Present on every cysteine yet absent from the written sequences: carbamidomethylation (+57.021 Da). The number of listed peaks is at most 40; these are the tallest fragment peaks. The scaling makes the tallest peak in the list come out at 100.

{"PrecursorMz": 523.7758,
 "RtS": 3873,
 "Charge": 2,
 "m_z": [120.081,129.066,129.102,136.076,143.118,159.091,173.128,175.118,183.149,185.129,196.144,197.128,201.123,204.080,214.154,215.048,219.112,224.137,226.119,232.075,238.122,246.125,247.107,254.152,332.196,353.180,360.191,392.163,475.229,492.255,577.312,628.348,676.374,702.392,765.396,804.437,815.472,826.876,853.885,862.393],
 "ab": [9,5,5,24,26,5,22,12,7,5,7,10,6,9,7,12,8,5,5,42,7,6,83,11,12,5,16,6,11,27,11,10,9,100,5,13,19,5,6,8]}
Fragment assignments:
175.118 → y1
492.255 → y4
702.392 → y6
815.472 → y7
232.075 → b2
475.229 → y4-NH3
238.122 → y4-NH3 2+
204.080 → a2
136.076 → imm Y
Top hit: ACLPLPGYR (confident)
PTMs: only the fixed ones
Mass error: -0.8 ppm
Explained intensity: 42%
Cleavages seen: 4 of 8
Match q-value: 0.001
Taxon: Homo sapiens
Observed mass: 1045.537 Da
Residues whose order the peaks leave open: A1-C2, P4-L5, P6-Y8

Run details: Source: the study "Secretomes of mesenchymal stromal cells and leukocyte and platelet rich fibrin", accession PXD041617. The sample was obtained from Homo sapiens. Conditioned media (48 h supplement-free culture or L-PRF), 3 kDa ultrafiltration, BCA assay, 10 µg protein trypsin digested; 0.5 µg peptides on Ultimate 3000 nano-LC with Orbitrap Exploris 480, label-free quantitation. Recorded for this sample: material: L-PRF conditioned medium; extract: conditioned medium, 3 kDa ultrafiltration. Enzyme: trypsin. Fragmented using HCD.